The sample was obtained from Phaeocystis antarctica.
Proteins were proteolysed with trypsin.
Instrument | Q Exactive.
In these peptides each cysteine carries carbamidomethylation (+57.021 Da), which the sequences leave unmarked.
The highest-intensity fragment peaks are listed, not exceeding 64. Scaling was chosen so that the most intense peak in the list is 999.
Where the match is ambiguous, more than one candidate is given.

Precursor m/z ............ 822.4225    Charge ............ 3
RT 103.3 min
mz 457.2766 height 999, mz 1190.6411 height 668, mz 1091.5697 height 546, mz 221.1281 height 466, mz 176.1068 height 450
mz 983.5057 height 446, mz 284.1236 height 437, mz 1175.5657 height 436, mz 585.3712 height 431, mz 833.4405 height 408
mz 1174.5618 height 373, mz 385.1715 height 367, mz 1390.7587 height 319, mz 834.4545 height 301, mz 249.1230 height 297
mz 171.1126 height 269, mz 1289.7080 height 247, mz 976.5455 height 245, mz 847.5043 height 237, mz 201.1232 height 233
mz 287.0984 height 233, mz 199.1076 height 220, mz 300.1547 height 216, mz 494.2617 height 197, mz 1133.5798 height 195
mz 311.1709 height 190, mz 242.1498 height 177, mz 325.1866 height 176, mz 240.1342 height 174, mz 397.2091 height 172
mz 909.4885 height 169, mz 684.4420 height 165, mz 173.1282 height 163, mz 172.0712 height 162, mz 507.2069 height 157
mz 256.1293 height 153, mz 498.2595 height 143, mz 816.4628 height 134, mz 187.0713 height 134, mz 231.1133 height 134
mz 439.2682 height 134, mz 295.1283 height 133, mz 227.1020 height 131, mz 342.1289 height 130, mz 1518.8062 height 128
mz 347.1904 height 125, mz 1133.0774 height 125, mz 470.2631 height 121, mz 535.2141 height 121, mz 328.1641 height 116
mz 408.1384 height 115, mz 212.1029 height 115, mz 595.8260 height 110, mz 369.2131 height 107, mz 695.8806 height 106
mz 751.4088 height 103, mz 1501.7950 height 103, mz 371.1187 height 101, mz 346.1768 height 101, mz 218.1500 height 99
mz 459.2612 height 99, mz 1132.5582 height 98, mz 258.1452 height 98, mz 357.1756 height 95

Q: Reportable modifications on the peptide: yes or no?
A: Modifications to report: none.

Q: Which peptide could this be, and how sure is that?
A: FTNGDLGELQTVVDEYVKPAAAK - 99%

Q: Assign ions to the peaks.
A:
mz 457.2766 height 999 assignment y5, mz 1190.6411 height 668 assignment y11, mz 1091.5697 height 546 assignment y10, mz 221.1281 height 466 assignment a2, mz 176.1068 height 450 assignment unassigned
mz 983.5057 height 446 assignment unassigned, mz 284.1236 height 437 assignment unassigned, mz 1175.5657 height 436 assignment unassigned, mz 585.3712 height 431 assignment y6, mz 833.4405 height 408 assignment unassigned
mz 1174.5618 height 373 assignment unassigned, mz 385.1715 height 367 assignment unassigned, mz 1390.7587 height 319 assignment y13, mz 834.4545 height 301 assignment unassigned, mz 249.1230 height 297 assignment b2
mz 171.1126 height 269 assignment LG internal, mz 1289.7080 height 247 assignment y12, mz 976.5455 height 245 assignment y9, mz 847.5043 height 237 assignment y8, mz 201.1232 height 233 assignment y2-NH3
mz 287.0984 height 233 assignment NGD internal, mz 199.1076 height 220 assignment unassigned, mz 300.1547 height 216 assignment LGE internal, mz 494.2617 height 197 assignment unassigned, mz 1133.5798 height 195 assignment unassigned
mz 311.1709 height 190 assignment PAAA internal, mz 242.1498 height 177 assignment LQ internal, mz 325.1866 height 176 assignment unassigned, mz 240.1342 height 174 assignment PAA internal, mz 397.2091 height 172 assignment unassigned
mz 909.4885 height 169 assignment y17++, mz 684.4420 height 165 assignment y7, mz 173.1282 height 163 assignment unassigned, mz 172.0712 height 162 assignment NG internal, mz 507.2069 height 157 assignment VDEY internal
mz 256.1293 height 153 assignment unassigned, mz 498.2595 height 143 assignment unassigned, mz 816.4628 height 134 assignment unassigned, mz 187.0713 height 134 assignment GE internal, mz 231.1133 height 134 assignment b2-H2O
mz 439.2682 height 134 assignment unassigned, mz 295.1283 height 133 assignment unassigned, mz 227.1020 height 131 assignment unassigned, mz 342.1289 height 130 assignment unassigned, mz 1518.8062 height 128 assignment y14
mz 347.1904 height 125 assignment unassigned, mz 1133.0774 height 125 assignment unassigned, mz 470.2631 height 121 assignment unassigned, mz 535.2141 height 121 assignment b5, mz 328.1641 height 116 assignment unassigned
mz 408.1384 height 115 assignment DEY internal, mz 212.1029 height 115 assignment unassigned, mz 595.8260 height 110 assignment y11++, mz 369.2131 height 107 assignment unassigned, mz 695.8806 height 106 assignment y13++
mz 751.4088 height 103 assignment unassigned, mz 1501.7950 height 103 assignment y14-NH3, mz 371.1187 height 101 assignment unassigned, mz 346.1768 height 101 assignment unassigned, mz 218.1500 height 99 assignment y2
mz 459.2612 height 99 assignment unassigned, mz 1132.5582 height 98 assignment unassigned, mz 258.1452 height 98 assignment unassigned, mz 357.1756 height 95 assignment unassigned